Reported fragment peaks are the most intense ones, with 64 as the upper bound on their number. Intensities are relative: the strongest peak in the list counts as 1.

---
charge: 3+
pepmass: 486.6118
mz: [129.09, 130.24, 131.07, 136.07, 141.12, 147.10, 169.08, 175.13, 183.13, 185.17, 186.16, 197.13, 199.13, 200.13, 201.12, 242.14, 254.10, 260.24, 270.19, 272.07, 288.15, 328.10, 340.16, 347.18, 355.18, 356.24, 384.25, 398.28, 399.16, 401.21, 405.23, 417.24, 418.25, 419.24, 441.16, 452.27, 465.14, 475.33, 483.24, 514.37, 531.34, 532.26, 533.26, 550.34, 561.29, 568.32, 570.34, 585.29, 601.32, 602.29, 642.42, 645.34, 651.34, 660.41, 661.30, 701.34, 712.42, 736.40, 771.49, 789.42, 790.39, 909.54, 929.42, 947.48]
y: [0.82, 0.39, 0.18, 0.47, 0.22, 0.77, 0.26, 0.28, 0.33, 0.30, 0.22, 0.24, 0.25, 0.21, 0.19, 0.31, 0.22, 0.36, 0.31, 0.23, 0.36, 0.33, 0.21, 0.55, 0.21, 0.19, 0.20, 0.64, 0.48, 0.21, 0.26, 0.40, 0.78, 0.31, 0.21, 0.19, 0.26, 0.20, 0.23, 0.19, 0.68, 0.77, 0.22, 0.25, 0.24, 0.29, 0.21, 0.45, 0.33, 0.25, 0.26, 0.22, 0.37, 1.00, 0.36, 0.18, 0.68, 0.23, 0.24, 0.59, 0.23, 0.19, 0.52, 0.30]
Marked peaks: y6 = 660.41 | y1-H2O = 129.09 | y4 = 418.25 | y1 = 147.10 | y5 = 531.34 | b4 = 398.28 | y7 = 789.42 | y3 = 347.18 | y2 = 260.24 | y6 13C = 661.30 | y2-H2O = 242.14 | y4 13C = 419.24 | y9 = 947.48 | b6 = 568.32 | y6-H2O = 642.42 | b6-H2O = 550.34 | y7 13C = 790.39 | y4-NH3 = 401.21 | y11-H2O++ = 570.34
Putative peptide: KTAPIGTEELASLK
Conf.: 99%
Molecular formula: C64H112N16O22 | Theoretical neutral mass: 1456.8137 Da | Mass error: -0.1 ppm | Intensity explained: 40% | Source protein: Phycobilisome protein (Tery_0998, Q117E8) | Protein positions: 15-28 | Taxon: Trichodesmium erythraeum | Precursor neutral mass: 1456.814 Da | Peptide ends: one end was not made by the enzyme

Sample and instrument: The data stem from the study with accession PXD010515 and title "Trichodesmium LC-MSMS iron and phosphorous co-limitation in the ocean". Species sampled: Trichodesmium erythraeum IMS101. Recorded for this sample: strain: IMS101. Digestion enzyme: trypsin. Data acquired on Orbitrap Fusion. The fragment scans are low resolution (about ±0.5 m/z).